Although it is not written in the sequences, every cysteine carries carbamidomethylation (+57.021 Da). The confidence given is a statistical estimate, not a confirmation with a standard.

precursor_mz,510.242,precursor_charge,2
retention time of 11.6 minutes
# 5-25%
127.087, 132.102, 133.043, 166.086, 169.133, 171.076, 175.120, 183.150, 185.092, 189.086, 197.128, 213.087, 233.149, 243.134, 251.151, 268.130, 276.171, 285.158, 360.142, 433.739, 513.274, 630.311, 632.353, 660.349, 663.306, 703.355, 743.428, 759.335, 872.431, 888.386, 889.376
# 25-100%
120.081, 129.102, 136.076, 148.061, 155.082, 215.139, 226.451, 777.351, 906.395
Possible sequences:
  IENRFPDE, firm, 99%
Mods: none
Chemical formula: C44H66N12O16
Calculated monoisotopic mass: 1018.4720 Da
Explained intensity: 51%
Bond coverage: 6 of 7
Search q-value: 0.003
From protein: Tissue factor pathway inhibitor 2 (TFPI2, P48307)
Protein's organism: Homo sapiens
Observed mass: 1018.469 Da
Peptide ends: one end was not made by the enzyme
Identified fragments:
120.081  imm. F
148.061  y1
185.092  internal-PD-CO
213.087  internal-PD
215.139  a2
243.134  b2
360.142  y3
513.274  b4
632.353  a5
660.349  b5
663.306  y5
759.335  y6-H2O
777.351  y6
872.431  b7
888.386  y7-H2O
889.376  y7-NH3
906.395  y7

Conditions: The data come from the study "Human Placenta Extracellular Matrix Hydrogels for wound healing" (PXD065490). The analysed material came from Homo sapiens. Conditions of this sample: material: decellularized placental extracellular matrix. The proteins underwent trypsin digestion. Spectra were acquired on Orbitrap Exploris 480.